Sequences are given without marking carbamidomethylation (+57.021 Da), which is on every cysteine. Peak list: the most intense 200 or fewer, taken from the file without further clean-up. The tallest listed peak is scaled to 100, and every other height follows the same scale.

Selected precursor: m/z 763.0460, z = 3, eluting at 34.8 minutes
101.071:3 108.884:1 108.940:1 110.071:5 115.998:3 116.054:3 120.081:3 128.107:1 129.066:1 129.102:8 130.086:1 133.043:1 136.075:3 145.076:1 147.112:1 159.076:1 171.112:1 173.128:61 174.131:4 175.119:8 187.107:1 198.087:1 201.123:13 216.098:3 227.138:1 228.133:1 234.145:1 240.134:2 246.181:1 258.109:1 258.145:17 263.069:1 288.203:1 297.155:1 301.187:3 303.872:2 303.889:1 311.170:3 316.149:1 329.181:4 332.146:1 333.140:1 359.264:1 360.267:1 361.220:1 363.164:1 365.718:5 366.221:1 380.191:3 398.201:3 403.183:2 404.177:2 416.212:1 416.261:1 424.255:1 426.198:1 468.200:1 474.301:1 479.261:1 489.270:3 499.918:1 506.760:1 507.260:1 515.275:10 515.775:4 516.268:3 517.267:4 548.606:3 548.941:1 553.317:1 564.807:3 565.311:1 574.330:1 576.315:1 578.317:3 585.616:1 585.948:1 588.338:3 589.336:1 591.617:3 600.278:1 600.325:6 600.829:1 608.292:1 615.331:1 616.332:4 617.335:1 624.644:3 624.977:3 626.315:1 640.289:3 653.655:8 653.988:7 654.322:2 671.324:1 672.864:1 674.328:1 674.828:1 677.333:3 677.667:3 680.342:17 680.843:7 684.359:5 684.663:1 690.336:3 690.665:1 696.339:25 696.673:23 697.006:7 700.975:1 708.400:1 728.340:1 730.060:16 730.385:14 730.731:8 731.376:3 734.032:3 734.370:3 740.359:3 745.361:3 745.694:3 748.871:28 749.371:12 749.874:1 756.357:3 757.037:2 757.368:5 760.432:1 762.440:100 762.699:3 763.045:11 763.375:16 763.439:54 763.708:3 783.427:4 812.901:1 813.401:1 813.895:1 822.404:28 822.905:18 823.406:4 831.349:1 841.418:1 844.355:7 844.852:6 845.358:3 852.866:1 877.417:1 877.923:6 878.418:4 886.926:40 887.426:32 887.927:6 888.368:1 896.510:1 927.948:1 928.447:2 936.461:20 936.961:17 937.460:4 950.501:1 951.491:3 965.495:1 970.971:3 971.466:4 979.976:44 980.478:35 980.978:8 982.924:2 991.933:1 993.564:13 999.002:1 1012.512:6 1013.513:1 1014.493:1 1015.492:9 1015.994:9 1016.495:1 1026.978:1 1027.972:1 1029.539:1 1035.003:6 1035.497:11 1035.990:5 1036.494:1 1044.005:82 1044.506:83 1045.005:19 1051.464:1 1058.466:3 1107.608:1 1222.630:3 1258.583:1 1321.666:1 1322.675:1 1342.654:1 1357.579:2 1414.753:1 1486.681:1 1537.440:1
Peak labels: 175.119 y1 | 288.203 y2 | 416.261 y3 | 574.330 y5 | 365.718 y6++ | 1029.539 y9 | 564.807 y10++ | 600.325 y11++ | 680.342 y12++ | 748.871 y13++ | 822.404 y14++ | 886.926 y15++ | 936.461 y16++ | 979.976 y17++ | 1015.492 y18++ | 677.333 y18+++ | 1044.005 y19++ | 696.339 y19+++ | 734.032 y20+++ | 201.123 b2 | 258.145 b3 | 329.181 b4 | 416.212 b5 | 928.447 b9 | 1258.583 b12 | 1012.512 y9-NH3 | 506.760 y9-NH3++ | 1342.654 y12-NH3 | 740.359 y13-NH3++ | 877.923 y15-H2O++ | 927.948 y16-NH3++ | 970.971 y17-H2O++ | 971.466 y17-NH3++ | 1035.003 y19-H2O++ | 1035.497 y19-NH3++ | 240.134 b3-H2O | 311.170 b4-H2O | 398.201 b5-H2O | 626.315 b7-H2O | 173.128 a2 | 301.187 a4 | 757.037 prec-H2O+++ | 757.368 prec-NH3+++ | 763.045 prec+++ | 129.066 int GA | 159.076 int AS | 171.112 int IG | 187.107 int SV | 198.087 int GAS-H2O | 216.098 int GAS | 316.149 int SVE | 468.200 int HCAV | 101.071 Q immonium | 110.071 H immonium | 120.081 F immonium | 133.043 C(cam) immonium | 174.131 a2 isotope | 366.221 y6++ isotope | 507.260 y9-NH3++ isotope | 565.311 y10++ isotope | 600.829 y11++ isotope | 677.667 y18+++ isotope | 680.843 y12++ isotope | 696.673 y19+++ isotope | 697.006 y19+++ 2nd isotope | 734.370 y20+++ isotope | 749.371 y13++ isotope | 749.874 y13++ 2nd isotope | 763.375 prec+++ isotope | 763.708 prec+++ 2nd isotope | 822.905 y14++ isotope | 823.406 y14++ 2nd isotope | 878.418 y15-H2O++ isotope | 887.426 y15++ isotope | 887.927 y15++ 2nd isotope | 936.961 y16++ isotope | 937.460 y16++ 2nd isotope | 980.478 y17++ isotope | 980.978 y17++ 2nd isotope | 1013.513 y9-NH3 isotope | 1015.994 y18++ isotope | 1016.495 y18++ 2nd isotope | 1035.990 y19-NH3++ isotope | 1036.494 y19-NH3++ 2nd isotope | 1044.506 y19++ isotope | 1045.005 y19++ 2nd isotope
Candidate peptides:
  SIGASVEFHCAVPSDRGTQLR 99%
Modified residues: only the fixed ones; Molecular formula: C96H155N31O32S; Theoretical neutral mass: 2286.1175 Da; Error: -0.6 ppm; Bonds covered: 17 of 20; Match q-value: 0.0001; Organism: Homo sapiens; Residues the ladder does not order: P13-D15, G17-T18

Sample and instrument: This one is from Homo sapiens. Experimental condition: material: right atrium biopsy; clinical group: mitral valve regurgitation; fraction: 4. Peptides were generated by digestion with trypsin. Tandem mass spectra were obtained on Q Exactive by means of HCD fragmentation.